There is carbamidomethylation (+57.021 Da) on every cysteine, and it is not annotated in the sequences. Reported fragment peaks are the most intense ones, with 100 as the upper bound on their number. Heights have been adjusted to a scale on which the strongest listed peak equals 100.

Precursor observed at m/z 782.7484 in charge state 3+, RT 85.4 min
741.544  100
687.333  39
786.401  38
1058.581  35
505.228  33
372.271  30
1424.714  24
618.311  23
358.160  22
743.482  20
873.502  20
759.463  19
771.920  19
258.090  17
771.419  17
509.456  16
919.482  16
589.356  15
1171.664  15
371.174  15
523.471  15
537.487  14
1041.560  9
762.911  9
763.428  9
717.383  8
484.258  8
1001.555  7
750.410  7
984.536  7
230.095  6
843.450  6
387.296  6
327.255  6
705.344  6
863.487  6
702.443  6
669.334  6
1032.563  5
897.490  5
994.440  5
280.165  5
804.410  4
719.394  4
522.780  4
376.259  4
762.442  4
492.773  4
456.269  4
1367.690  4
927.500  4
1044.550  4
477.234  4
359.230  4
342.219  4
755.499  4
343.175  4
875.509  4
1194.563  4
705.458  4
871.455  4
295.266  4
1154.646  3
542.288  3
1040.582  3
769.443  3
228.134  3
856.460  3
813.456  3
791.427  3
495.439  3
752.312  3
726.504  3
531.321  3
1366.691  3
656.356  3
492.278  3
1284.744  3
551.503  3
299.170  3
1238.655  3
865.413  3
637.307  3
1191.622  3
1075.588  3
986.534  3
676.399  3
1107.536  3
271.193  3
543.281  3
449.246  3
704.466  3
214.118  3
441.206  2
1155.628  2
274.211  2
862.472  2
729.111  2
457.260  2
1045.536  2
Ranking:
  EDIFLSVPCILGENGITDLIK (prob. 0.90)
Modifications: only the fixed ones | Molecular formula: C105H172N24O34S | Calculated monoisotopic mass: 2345.2188 Da | Share of listed intensity explained: 35% | Backbone bonds with an ion: 9 of 20 | Protein match: L-lactate dehydrogenase A-like 6A (LDHAL6A, Q6ZMR3) | Species: Homo sapiens | Order not fixed by the main ion series: E1-I3, P8-E13, T17-K21
Labelled peaks:
- b3, 358.160
- int PCI, 371.174
- a4, 477.234
- int PCIL, 484.258
- y9-H2O^2+, 492.773
- b4, 505.228
- y5, 589.356
- b5, 618.311
- b6-H2O, 687.333
- y6, 702.443
- b6, 705.344
- y7, 759.463
- y14-H2O^2+, 762.911
- y14^2+, 771.920
- b7-H2O, 786.401
- b7, 804.410
- y8, 873.502
- y9-H2O, 984.536
- y18-NH3^2+, 986.534
- y10-H2O, 1041.560
- y11-H2O, 1154.646
- y11-NH3, 1155.628

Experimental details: This one is from Homo sapiens. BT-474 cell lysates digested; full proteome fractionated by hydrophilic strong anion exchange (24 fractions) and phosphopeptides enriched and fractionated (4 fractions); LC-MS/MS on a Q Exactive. Recorded for this sample: strain: BT-474; material: cultured breast cancer cells; extract: full proteome, hydrophilic strong anion exchange fractionation; fraction: 14. The experiment used HCD for fragmentation.